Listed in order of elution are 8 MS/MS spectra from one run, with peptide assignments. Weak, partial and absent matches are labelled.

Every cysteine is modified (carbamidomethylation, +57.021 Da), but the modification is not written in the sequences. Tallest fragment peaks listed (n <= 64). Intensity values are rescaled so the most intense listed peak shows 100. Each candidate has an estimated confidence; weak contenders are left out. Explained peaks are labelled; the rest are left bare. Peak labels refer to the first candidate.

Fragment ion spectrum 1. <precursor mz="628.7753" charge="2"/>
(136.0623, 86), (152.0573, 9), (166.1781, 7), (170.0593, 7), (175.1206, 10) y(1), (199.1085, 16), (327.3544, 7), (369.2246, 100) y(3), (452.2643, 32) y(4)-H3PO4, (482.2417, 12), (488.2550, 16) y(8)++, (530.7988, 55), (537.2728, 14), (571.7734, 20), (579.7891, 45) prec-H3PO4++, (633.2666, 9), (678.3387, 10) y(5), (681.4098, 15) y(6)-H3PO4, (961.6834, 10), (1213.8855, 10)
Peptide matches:
#1 NS(ph)PVTKT(ph)PPR	very high, 98%

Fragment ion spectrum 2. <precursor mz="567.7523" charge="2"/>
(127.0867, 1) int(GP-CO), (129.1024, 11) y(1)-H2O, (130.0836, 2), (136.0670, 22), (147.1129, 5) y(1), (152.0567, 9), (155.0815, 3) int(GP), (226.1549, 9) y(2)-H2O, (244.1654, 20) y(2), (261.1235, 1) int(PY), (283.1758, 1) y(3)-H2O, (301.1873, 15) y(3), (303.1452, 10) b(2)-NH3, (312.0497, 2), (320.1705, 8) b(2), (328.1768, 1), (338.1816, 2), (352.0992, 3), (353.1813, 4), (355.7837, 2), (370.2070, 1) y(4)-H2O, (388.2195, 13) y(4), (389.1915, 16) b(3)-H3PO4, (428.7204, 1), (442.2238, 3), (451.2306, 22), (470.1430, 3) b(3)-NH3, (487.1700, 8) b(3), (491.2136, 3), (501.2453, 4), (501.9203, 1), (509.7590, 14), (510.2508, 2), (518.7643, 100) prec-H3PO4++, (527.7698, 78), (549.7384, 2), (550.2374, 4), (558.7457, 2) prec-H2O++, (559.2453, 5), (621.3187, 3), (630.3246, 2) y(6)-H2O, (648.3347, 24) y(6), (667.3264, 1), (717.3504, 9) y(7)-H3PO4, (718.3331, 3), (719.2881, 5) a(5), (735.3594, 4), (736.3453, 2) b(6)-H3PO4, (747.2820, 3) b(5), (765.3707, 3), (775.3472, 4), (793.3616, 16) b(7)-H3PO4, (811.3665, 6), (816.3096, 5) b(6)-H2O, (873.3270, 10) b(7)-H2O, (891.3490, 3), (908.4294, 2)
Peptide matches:
#1 YRS(ph)PYSGPK	very high, 99%

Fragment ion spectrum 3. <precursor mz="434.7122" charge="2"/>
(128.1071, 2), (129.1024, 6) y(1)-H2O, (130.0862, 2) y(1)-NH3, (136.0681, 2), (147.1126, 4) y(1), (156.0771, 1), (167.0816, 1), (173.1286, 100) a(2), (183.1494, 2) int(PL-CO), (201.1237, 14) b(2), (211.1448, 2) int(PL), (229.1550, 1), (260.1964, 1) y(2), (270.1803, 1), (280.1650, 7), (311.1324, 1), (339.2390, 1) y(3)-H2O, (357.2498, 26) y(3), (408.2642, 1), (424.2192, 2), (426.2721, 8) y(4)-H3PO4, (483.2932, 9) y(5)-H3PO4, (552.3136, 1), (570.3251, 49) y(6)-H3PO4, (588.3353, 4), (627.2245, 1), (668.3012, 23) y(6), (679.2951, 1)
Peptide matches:
#1 SLSGS(ph)PLK	high, 95%

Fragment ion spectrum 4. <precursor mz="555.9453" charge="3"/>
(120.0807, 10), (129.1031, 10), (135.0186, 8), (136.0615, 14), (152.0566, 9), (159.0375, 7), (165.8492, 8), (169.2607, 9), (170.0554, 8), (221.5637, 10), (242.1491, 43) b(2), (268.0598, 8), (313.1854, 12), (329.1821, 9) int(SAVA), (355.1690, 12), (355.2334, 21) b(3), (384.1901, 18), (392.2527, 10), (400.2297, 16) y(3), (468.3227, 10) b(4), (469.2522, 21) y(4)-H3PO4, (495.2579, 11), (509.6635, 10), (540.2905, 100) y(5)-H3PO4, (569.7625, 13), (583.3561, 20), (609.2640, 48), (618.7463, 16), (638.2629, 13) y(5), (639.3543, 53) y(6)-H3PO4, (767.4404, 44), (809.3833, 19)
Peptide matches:
#1 IQIISTDSAVAS(ph)PQR	very high, 99%

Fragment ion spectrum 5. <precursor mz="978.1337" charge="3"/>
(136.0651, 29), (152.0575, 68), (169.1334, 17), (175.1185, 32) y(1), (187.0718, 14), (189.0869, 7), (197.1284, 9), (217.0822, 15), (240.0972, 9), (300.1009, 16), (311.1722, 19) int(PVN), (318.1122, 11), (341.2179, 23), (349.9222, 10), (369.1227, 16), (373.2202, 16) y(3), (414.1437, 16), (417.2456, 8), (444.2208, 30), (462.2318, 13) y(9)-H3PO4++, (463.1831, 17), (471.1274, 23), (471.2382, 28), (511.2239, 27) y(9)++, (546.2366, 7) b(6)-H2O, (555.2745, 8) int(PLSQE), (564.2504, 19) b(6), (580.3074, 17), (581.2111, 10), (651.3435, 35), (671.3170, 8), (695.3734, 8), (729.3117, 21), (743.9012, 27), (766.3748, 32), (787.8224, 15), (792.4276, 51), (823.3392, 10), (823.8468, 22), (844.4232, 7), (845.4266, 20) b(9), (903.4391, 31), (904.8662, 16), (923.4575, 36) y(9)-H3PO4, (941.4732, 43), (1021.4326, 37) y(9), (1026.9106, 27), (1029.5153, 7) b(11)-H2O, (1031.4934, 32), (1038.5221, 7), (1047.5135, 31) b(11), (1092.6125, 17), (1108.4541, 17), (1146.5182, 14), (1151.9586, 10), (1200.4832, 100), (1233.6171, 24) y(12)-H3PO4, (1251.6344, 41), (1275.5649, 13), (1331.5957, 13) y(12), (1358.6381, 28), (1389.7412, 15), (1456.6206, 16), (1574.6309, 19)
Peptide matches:
#1 HGGSPQPLATTPLSQEPVNPPSEAS(ph)PTR	moderate, 70%
#2 HGGSPQPLATTPLSQEPVNPPS(ph)EASPTR	very low, 10%
Positional isomers that this scan does not fully resolve.

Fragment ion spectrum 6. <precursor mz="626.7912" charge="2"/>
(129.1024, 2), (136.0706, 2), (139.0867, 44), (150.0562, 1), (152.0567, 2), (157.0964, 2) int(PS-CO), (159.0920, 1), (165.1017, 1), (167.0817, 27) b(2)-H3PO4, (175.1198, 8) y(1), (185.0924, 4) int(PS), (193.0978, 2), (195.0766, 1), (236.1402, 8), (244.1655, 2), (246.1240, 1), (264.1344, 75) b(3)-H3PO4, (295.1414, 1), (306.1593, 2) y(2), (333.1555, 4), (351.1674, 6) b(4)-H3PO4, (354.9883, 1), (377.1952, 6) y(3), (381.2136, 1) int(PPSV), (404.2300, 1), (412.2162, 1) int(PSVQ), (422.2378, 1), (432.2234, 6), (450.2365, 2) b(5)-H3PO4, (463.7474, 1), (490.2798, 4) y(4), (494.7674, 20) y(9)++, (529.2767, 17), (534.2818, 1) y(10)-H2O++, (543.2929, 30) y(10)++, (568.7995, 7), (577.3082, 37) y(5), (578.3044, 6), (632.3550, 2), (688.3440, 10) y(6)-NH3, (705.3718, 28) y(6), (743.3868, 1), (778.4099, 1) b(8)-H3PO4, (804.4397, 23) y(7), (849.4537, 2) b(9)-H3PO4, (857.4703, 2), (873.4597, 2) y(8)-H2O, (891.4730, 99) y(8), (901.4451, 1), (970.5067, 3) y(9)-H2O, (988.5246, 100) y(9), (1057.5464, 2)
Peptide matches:
#1 S(ph)PPSVQSLAMR	very high, 99%

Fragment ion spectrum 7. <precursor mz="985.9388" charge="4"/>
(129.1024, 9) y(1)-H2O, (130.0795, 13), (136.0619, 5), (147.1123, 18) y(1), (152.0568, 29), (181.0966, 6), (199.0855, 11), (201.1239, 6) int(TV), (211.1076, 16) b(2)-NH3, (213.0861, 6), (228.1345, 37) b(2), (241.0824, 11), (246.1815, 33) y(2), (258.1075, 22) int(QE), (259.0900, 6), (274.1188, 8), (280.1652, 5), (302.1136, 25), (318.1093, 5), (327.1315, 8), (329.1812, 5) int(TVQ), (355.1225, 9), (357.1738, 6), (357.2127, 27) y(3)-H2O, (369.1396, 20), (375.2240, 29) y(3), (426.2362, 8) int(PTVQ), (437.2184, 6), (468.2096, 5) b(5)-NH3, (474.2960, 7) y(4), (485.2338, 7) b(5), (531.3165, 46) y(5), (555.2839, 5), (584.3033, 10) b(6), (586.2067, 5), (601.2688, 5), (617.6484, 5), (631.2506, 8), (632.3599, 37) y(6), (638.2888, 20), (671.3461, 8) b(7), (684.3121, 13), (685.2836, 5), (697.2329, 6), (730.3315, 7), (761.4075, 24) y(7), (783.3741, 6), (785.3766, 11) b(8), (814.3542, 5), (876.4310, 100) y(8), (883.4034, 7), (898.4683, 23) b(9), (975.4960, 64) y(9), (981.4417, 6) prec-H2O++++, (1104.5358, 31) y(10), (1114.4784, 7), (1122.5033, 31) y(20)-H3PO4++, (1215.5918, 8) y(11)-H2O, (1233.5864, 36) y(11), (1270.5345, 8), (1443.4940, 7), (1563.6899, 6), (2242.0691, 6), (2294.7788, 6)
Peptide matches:
#1 VQGEAVSNIQENTQTPTVQEES(ph)EEEEVDETGVEVK	low, 45%
#2 VQGEAVSNIQENTQTPT(ph)VQEESEEEEVDETGVEVK	very low, 35%
#3 VQGEAVSNIQENTQT(ph)PTVQEESEEEEVDETGVEVK	very low, 15%
Positional isomers that this scan does not fully resolve.

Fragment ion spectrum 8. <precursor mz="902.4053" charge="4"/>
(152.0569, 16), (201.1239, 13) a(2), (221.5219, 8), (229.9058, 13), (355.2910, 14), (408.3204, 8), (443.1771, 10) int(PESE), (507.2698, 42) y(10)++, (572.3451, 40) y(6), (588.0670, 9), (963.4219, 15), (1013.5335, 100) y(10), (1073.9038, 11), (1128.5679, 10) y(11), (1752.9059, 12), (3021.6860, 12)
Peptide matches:
#1 EVDPS(ph)TGELQSLQMPESEGPSSLDPSQEGPTGLK	very low, 15%
#2 EVDPSTGELQS(ph)LQMPESEGPSSLDPSQEGPTGLK	very low, 10%
#3 EVDPSTGELQSLQMPES(ph)EGPSSLDPSQEGPTGLK	very low, 10%
#4 EVDPSTGELQSLQMPESEGPSS(ph)LDPSQEGPTGLK	very low, 10%
Positional isomers that this scan does not fully resolve.

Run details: In terms of species, the sample is from Homo sapiens. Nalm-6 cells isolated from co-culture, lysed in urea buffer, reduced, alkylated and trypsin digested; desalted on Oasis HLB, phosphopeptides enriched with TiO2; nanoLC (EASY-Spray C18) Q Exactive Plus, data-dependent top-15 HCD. The sample: strain: Nalm-6; material: leukaemia cells isolated from co-culture; health: acute lymphoblastic leukaemia; medium: RPMI 1640 with 10% FBS; extract: phosphopeptides (TiO2 enrichment). Protease used: trypsin.